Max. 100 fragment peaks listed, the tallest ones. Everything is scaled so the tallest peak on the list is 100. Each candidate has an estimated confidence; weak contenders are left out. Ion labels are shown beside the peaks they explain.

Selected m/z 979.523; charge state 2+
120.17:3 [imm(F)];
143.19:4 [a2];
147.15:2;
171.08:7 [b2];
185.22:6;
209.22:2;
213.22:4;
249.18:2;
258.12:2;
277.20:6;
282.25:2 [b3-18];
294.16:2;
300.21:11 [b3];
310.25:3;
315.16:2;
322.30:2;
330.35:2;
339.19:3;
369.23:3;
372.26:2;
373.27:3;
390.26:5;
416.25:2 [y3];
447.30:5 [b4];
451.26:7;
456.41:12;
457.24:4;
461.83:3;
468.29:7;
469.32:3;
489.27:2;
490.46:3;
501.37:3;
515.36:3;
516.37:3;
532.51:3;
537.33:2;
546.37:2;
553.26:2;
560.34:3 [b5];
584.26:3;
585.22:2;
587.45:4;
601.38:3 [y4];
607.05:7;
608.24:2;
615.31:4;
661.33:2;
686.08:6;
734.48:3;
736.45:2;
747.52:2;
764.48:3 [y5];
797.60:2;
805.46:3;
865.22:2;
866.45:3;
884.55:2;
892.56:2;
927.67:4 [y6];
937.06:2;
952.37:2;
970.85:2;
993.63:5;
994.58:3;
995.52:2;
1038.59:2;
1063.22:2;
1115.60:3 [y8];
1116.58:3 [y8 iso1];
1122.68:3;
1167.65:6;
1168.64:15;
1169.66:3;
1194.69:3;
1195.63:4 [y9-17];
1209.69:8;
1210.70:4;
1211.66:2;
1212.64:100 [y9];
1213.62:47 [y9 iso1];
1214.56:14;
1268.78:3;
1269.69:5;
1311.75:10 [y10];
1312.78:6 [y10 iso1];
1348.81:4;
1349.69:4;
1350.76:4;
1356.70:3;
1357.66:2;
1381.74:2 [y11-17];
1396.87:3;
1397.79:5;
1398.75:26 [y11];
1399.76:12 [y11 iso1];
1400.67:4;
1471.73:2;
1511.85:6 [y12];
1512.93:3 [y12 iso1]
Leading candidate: GLEFLSVPSTYYK(cam)QLR - fairly high, 90%
Calculated mass: 1957.0309 Da
Matched intensity: 49%
Protein match: 4-hydroxyphenylpyruvate dioxygenase (HPD, P32754)
Location: 285-300
Precursor neutral mass: 1957.031 Da
Residues the ladder does not order: G1-L2, S9-T10, Q14-R16

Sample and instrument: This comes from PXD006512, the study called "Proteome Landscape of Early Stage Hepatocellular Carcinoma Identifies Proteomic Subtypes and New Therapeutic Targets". This one is from Homo sapiens. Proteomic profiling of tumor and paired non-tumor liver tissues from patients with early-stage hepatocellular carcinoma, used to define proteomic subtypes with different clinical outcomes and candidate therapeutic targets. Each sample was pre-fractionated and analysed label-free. For digestion, trypsin was used. MS instrument: Orbitrap Fusion | fragmentation: HCD. MS2 resolution: low (0.5 m/z tolerance).